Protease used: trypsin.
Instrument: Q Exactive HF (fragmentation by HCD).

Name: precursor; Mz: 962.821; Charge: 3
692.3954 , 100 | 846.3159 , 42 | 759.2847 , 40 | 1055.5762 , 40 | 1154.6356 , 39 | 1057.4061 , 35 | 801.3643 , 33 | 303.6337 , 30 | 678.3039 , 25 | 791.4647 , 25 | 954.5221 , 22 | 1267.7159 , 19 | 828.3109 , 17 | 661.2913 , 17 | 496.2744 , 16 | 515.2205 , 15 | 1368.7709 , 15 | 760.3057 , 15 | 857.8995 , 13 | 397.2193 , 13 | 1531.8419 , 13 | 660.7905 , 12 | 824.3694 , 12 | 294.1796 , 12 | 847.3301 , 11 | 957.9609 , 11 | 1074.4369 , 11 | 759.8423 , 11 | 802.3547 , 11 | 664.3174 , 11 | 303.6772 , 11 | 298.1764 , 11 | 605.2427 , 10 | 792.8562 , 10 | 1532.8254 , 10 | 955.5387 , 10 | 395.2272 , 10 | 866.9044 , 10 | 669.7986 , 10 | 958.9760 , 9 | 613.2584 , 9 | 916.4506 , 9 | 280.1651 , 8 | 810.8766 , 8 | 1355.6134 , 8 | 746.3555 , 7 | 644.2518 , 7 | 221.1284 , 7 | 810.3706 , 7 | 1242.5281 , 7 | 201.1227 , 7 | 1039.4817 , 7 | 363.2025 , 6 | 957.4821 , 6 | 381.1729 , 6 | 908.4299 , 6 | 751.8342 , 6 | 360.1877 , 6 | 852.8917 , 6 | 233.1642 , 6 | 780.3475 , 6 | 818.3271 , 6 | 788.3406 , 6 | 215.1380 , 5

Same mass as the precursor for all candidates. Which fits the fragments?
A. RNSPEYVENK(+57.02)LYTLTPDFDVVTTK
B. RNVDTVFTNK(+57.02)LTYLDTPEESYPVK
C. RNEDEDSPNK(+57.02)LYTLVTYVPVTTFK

Select C (RNEDEDSPNK(+57.02)LYTLVTYVPVTTFK).

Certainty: fairly high, 90%
Ions assigned: 294.18 y(2), 395.23 y(3), 496.27 y(4), 298.18 y(5)++, 692.40 y(6), 791.46 y(7), 954.52 y(8), 1055.58 y(9), 1154.64 y(10), 1267.72 y(11), 1368.77 y(12), 1531.84 y(13), 515.22 b(4), 644.25 b(5), 759.28 b(6), 846.32 b(7), 1057.41 b(9), 1242.53 b(10), 1355.61 b(11), 678.30 b(11)++, 759.84 b(12)++, 810.37 b(13)++, 866.90 b(14)++, 916.45 b(15)++, 828.31 b(7)-H2O, 613.26 b(10)-NH3++, 669.80 b(11)-NH3++, 801.36 b(13)-H2O++, 857.90 b(14)-H2O++, 957.96 b(16)-H2O++, 1039.48 b(17)-H2O++, 818.33 a(7), 201.12 internal VT, 215.14 internal TL, 360.19 internal YVP, 397.22 internal PNK(+57.02), 810.88 b(13)++ 13C